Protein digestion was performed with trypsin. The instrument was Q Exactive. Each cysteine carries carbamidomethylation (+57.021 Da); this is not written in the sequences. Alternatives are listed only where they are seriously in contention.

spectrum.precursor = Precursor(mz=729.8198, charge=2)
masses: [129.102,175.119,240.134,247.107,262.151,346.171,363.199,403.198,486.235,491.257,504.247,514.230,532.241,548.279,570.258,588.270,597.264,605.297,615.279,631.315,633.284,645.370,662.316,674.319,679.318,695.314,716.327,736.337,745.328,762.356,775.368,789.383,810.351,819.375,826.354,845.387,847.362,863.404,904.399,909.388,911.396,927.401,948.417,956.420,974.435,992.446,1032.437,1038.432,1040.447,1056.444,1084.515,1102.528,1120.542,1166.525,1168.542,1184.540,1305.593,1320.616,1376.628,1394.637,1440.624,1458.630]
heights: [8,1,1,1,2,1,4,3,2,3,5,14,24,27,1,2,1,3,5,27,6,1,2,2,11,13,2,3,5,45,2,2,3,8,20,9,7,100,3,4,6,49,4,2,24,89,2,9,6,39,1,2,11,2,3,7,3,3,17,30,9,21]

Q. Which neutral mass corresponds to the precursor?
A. Using (m/z − 1.00728) × 2, the mass is 1457.625 Da.

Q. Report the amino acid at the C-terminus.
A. R, arginine.

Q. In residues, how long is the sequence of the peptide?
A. Length: 12 residues.

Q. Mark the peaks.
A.
mz,ion
175.119,y1 +R
262.151,y2 +S
363.199,y3 +T
491.257,y4 +Q
548.279,y5 +G
695.314,y6 +M(ox)
826.354,y7 +M
927.401,y8 +T
1056.444,y9 +E
1184.540,y10 +K
403.198,b3 +(pyro)-QYK
532.241,b4 +E
633.284,b5 +T
346.171,y3-NH3
631.315,y6-CH4SO
762.356,y7-CH4SO
863.404,y8-CH4SO
909.388,y8-H2O
992.446,y9-CH4SO
1038.432,y9-H2O
1120.542,y10-CH4SO
1166.525,y10-H2O
514.230,b4-H2O
615.279,b5-H2O
847.362,b7-CH4SO
247.107,a2
504.247,a4
605.297,a5
1458.630,p

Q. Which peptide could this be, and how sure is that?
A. (pyro)-QYKETMM(ox)GQTSR - 0.85 / (pyro)-QYKETM(ox)MGQTSR - 0.15

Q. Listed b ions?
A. b3, b4 and b5.

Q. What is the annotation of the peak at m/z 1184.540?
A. The ion y10 gives the peak at m/z 1184.540; it corresponds to the last 10 residues (KETMMGQTSR), charge 1+.